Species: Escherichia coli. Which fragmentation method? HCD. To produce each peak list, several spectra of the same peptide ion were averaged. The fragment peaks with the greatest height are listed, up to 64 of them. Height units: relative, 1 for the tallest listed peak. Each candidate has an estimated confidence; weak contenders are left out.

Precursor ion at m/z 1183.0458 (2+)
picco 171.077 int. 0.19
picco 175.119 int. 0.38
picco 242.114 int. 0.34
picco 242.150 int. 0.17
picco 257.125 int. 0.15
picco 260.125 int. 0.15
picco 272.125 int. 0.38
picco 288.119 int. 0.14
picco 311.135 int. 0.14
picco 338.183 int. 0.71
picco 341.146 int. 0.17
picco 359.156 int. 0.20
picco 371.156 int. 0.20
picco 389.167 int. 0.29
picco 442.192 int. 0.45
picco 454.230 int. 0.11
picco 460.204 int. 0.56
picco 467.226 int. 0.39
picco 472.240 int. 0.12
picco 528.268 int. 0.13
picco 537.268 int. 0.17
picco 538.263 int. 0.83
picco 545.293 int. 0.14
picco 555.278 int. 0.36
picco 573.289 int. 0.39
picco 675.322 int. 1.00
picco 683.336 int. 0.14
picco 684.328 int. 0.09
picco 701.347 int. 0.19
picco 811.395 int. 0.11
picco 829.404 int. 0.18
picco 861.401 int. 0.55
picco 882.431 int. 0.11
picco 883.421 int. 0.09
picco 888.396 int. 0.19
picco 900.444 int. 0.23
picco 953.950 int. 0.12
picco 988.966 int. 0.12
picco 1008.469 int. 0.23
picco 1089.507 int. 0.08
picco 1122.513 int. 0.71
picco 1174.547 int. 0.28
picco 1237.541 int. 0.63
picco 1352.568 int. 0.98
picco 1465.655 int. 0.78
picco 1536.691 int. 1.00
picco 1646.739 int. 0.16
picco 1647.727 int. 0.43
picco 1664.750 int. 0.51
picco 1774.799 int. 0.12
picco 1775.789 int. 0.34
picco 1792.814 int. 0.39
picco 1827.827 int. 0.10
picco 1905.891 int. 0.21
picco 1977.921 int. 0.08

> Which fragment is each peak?
175.119 y1 +R
338.183 y2 +Y
467.226 y3 +E
538.263 y4 +A
675.322 y5 +H
861.401 y6 +W
1008.469 y7 +F
1122.513 y8 +N
1237.541 y9 +D
1352.568 y10 +D
1465.655 y11 +I
1536.691 y12 +A
1664.750 y13 +Q
1792.814 y14 +Q
1905.891 y15 +L
988.966 y16 2+ +A
260.125 b3 +TSA
389.167 b4 +E
460.204 b5 +A
573.289 b6 +L
701.347 b7 +Q
829.404 b8 +Q
900.444 b9 +A
1827.827 b16
1646.739 y13-H2O
1647.727 y13-NH3
1774.799 y14-H2O
1775.789 y14-NH3
888.396 y14-NH3 2+
171.077 b2-H2O
242.114 b3-H2O
371.156 b4-H2O
442.192 b5-H2O
555.278 b6-H2O
683.336 b7-H2O
684.328 b7-NH3
811.395 b8-H2O
882.431 b9-H2O
883.421 b9-NH3
545.293 a6
242.150 int(LQ)
257.125 int(QQ)
272.125 int(AEA)
288.119 int(SAE)
359.156 int(SAEA)

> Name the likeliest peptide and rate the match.
TSAEALQQAIDDNFWHAEYR (99%)

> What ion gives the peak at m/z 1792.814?
For m/z 1792.814, the assignment is y14: the last 14 residues (QQAIDDNFWHAEYR), charge 1+.

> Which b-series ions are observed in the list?
b3, b4, b5, b6, b7, b8, b9 and b16.

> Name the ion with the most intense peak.
The peak at m/z 1536.691 belongs to y12, i.e. the last 12 residues (AIDDNFWHAEYR), charge 1+.

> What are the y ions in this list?
y1, y2, y3, y4, y5, y6, y7, y8, y9, y10, y11, y12, y13, y14, y15 and y16.